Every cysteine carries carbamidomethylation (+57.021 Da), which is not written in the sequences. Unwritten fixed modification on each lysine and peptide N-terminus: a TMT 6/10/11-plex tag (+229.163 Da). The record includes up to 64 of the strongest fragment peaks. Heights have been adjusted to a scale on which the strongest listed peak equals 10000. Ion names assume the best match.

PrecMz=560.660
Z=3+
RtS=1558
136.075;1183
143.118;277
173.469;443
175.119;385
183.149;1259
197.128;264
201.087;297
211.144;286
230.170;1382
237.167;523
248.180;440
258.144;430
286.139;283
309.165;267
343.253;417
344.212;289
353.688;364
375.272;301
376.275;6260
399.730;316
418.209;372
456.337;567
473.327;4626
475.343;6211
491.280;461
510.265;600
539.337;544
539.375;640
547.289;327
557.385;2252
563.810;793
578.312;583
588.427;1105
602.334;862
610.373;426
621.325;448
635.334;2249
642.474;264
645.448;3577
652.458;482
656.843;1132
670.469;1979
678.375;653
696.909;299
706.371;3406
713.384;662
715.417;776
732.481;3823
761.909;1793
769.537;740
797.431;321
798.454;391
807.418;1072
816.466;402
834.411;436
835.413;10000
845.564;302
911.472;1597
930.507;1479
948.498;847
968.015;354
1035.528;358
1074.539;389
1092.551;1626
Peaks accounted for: {"y(1)": 376.275, "y(2)": 475.343, "y(3)": 588.427, "y(4)": 645.448, "y(5)": 732.481, "y(6)": 845.564, "b(1)": 344.212, "b(2)": 491.280, "b(3)": 578.312, "b(4)": 635.334, "b(5)": 706.371, "b(6)": 835.413, "b(7)": 948.498, "b(8)": 1035.528, "b(9)": 1092.551, "b(9)-H2O": 1074.539, "a(5)": 678.375, "a(6)": 807.418, "int(AE)": 201.087, "int(ISG)": 258.144, "cleaved tag": 230.170}
Proposed peptide: NFSGAEISGLVK
Assignment confidence: 99%
Share of listed intensity explained: 58%; Cleavages seen: 11 of 11; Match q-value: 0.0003; Source protein: Vesicular-fusion protein SEC18 (CTHT_0006660, G0RYH0); Position in protein: 562-573; Protein's organism: Chaetomium thermophilum; Precursor neutral mass: 1678.958 Da

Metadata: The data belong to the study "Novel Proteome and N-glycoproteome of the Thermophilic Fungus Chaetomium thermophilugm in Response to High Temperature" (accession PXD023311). The sample analysed here came from Thermochaetoides thermophila. Sample details: strain: CGMCC 3.17990; material: mycelium; medium: CCM medium; time: 3 days growth; temperature: 30, 50 and 55 °C mixed in one TMT set; fraction: 13. Digest: trypsin. MS/MS on Q Exactive Plus, fragmentation by HCD.